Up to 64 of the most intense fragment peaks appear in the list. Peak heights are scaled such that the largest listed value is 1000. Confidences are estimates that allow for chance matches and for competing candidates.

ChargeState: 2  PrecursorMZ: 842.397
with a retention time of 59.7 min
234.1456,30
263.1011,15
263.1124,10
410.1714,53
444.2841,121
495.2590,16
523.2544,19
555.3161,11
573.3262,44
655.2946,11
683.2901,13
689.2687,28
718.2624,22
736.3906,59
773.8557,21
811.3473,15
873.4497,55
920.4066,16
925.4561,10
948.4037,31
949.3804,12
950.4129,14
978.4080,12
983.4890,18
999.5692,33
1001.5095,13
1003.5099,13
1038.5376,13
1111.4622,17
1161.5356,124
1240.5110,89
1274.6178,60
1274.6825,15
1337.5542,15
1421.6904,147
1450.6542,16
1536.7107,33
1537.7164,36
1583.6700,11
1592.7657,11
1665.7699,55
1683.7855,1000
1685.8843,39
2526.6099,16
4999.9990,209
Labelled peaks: 234.1456 is y2+, 444.2841 is y4+, 573.3262 is y5+, 736.3906 is y6+, 873.4497 is y7+, 1001.5095 is y8+, 1161.5356 is y9+, 1274.6178 is y10+, 1421.6904 is y11+, 1536.7107 is y12+, 263.1011 is b2+, 410.1714 is b3+, 523.2544 is b4+, 683.2901 is b5+, 811.3473 is b6+, 948.4037 is b7+, 1111.4622 is b8+, 1240.5110 is b9+, 1337.5542 is b10+, 1450.6542 is b11+, 555.3161 is y5-H2O+, 983.4890 is y8-H2O+, 495.2590 is a4+, 655.2946 is a5+, 920.4066 is a7+, 1683.7855 is p+, 1537.7164 is y12+ iso1
Top candidate: FDFLC(+57.02)QHYEPLSK (99%)
Mods: carbamidomethylation on C5
Molecular formula: C78H110N18O22S
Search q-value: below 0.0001
Measured neutral mass: 1682.779 Da
Order not shown by the fragments: S12-K13

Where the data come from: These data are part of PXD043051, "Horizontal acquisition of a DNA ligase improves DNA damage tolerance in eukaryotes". The sample derives from Adineta vaga. Recorded for this sample: material: whole animal soluble protein extract. Digestion: trypsin. Run on timsTOF Pro.